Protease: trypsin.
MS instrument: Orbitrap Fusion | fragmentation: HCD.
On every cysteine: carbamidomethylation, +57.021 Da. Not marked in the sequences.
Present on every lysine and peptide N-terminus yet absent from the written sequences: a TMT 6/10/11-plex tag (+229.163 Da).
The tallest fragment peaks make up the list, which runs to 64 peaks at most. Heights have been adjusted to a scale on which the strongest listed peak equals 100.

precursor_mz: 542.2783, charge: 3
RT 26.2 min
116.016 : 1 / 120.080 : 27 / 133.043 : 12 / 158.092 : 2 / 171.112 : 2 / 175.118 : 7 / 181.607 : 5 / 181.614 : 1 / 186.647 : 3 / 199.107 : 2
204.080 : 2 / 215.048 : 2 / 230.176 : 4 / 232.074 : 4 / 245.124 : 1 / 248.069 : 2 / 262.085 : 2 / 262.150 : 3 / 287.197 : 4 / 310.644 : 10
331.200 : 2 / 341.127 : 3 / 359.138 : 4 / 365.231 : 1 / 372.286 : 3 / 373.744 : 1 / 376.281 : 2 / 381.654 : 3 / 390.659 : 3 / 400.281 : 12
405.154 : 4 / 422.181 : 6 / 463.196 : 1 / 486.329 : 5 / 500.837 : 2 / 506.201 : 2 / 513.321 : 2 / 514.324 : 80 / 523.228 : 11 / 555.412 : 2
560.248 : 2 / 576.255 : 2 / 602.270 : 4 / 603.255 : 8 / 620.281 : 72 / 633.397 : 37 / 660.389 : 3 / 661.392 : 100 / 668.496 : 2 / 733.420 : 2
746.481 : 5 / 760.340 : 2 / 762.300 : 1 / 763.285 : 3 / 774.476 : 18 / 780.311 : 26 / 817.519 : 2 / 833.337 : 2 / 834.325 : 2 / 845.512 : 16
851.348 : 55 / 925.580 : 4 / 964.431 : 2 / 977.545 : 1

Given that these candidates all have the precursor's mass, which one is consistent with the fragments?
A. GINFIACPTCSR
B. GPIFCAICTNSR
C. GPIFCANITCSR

Candidate A: GINFIACPTCSR. The b and y ion matches total 13 for A, 2 for B and 4 for C.

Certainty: very high
Assigned peaks:
- b4, 661.39
- y5, 620.28
- y7, 851.35
- immonium F, 120.08
- y6, 780.31
- b5, 774.48
- b6, 845.51
- immonium C(cam), 133.04
- y4, 523.23
- y5 2+, 310.64
- y5-NH3, 603.26
- y1, 175.12
- y3, 422.18
- y5-H2O, 602.27
- int(AC), 232.07
- y3-NH3, 405.15
- int(CPT), 359.14
- y2, 262.15
- int(CPT-H2O), 341.13
- y6-NH3, 763.29
- y6-H2O 2+, 381.65
- y6 2+, 390.66
- y7-H2O, 833.34
- y8, 964.43
- int(AC-CO), 204.08
- y4-NH3, 506.20
- y1-NH3, 158.09
- int(PT), 199.11
- y7-NH3, 834.33
- int(TC), 262.09
- int(PT-CO), 171.11
- int(CS), 248.07
- y2-NH3, 245.12
- y6-H2O, 762.30